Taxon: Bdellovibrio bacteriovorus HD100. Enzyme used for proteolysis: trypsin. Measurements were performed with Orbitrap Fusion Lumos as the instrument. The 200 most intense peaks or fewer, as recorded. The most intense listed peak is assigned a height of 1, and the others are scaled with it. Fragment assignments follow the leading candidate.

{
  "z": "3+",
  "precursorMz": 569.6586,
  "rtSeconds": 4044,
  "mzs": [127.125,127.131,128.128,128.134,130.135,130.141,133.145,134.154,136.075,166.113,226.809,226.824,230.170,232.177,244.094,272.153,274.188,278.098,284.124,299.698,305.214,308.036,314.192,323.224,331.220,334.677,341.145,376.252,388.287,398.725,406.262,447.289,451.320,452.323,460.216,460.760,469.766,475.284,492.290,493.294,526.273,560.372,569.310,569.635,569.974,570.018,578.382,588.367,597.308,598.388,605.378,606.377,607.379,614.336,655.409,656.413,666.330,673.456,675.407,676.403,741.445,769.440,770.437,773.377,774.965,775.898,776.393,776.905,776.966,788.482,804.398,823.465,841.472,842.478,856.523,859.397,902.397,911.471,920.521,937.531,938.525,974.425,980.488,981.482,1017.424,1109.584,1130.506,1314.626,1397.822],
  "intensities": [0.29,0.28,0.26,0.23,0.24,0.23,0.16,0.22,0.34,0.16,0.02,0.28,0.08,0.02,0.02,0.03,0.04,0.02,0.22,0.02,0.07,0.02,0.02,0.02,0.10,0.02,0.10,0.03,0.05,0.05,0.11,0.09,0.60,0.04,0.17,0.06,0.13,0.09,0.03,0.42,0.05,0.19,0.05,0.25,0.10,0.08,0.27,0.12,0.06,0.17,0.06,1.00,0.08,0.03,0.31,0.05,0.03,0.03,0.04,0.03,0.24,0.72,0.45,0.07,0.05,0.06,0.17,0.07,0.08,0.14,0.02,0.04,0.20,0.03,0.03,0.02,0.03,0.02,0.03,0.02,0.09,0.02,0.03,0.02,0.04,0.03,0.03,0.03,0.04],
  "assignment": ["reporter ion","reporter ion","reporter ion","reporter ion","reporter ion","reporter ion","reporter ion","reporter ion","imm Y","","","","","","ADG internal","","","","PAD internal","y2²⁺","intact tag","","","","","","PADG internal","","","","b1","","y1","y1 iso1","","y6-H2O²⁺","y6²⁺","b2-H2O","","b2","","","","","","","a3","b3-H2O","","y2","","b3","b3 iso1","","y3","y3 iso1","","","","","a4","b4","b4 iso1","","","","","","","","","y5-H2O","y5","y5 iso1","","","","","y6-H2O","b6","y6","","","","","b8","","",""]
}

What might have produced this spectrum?
1. [TMTpro]-TSLYPADGFK[TMTpro] (0.99)

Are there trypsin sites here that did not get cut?
Count: 0.

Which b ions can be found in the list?
b1, b2, b3, b4, b6 and b8.